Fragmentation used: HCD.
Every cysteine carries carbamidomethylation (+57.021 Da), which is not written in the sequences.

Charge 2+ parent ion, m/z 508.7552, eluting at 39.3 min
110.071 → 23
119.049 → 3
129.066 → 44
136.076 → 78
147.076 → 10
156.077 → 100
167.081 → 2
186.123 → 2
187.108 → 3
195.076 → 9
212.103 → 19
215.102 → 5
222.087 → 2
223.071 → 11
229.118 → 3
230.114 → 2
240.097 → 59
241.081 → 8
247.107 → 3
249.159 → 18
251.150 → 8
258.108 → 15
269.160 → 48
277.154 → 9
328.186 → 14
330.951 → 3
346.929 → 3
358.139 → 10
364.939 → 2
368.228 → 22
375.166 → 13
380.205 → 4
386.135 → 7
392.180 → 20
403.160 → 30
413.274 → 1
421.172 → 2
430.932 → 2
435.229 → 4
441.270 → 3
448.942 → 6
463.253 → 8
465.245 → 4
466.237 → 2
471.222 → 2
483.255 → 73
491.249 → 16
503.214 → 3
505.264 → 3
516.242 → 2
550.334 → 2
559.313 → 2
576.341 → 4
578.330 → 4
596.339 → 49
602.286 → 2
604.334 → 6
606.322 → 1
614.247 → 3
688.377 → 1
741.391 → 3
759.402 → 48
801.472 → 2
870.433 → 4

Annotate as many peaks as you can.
{"y1": 156.077, "immonium Y": 136.076, "y4": 483.255, "b2-H2O": 240.097, "y5": 596.339, "y6": 759.402, "y2": 269.160, "b3-H2O": 403.160, "immonium H": 110.071, "y3": 368.228, "int. YLD": 392.180, "int. YL-CO": 249.159, "int. YLDV": 491.249, "b2": 258.108, "int. LDV": 328.186, "int. YL": 277.154, "b2-NH3": 241.081, "y2-H2O": 251.150, "int. DV": 215.102, "y7-H2O++": 435.229, "y4-H2O": 465.245, "y7-NH3": 870.433, "y6++": 380.205, "y5-H2O": 578.330, "int. LDVL": 441.270, "y6-H2O": 741.391, "int. LD": 229.118, "int. DV-CO": 187.108, "b4-H2O": 516.242, "a2": 230.114, "b3": 421.172}

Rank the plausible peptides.
EQYLDVLH
Confidence: 99%

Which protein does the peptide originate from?
TBC1 domain family member 7 (TBC1D7, Q9P0N9), residues 83 to 90.

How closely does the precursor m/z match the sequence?
The mass error is -1.6 ppm, as the calculated m/z is 508.7560.